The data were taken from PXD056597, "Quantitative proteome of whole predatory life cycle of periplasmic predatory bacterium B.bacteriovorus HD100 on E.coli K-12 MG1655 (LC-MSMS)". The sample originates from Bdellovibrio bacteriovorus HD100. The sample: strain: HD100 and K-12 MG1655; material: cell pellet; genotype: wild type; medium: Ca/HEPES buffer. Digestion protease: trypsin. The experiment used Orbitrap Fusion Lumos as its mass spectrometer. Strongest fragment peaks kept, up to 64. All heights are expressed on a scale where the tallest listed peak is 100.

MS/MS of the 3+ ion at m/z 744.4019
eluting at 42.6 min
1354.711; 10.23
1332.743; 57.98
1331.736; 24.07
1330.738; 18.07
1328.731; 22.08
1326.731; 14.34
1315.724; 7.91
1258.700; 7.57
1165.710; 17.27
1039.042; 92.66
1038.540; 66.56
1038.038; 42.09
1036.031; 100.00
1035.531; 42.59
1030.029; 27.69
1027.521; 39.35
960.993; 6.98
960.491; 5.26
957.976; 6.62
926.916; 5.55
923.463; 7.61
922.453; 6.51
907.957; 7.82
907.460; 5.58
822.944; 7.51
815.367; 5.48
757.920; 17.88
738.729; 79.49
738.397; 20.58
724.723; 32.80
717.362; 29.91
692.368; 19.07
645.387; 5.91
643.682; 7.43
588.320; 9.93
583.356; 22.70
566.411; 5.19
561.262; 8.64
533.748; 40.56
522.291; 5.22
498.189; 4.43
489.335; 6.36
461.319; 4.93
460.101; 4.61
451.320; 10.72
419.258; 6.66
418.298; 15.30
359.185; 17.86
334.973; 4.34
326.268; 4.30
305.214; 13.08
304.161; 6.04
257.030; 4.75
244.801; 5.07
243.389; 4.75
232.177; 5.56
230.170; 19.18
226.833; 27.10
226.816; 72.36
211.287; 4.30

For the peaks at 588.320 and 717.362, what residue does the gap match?
The interval measures 129.042 and matches glutamate (E), residue mass 129.043.

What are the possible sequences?
(+304.21)-IAK(+304.21)EDYADEQRER
Estimated confidence: 0.99

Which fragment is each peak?
738.729: precursor-NH3+++, 533.748: y8++, 717.362: y5+, 583.356: b5++, 738.397: precursor-H2O+++, 757.920: b8++, 359.185: y5++, 1165.710: b5+, 418.298: b1+, 305.214: tag ion, 588.320: y4+, 907.957: y12++ isotope, 489.335: b2+, 304.161: y2+, 907.460: y12++, 815.367: y6-NH3+, 461.319: b3++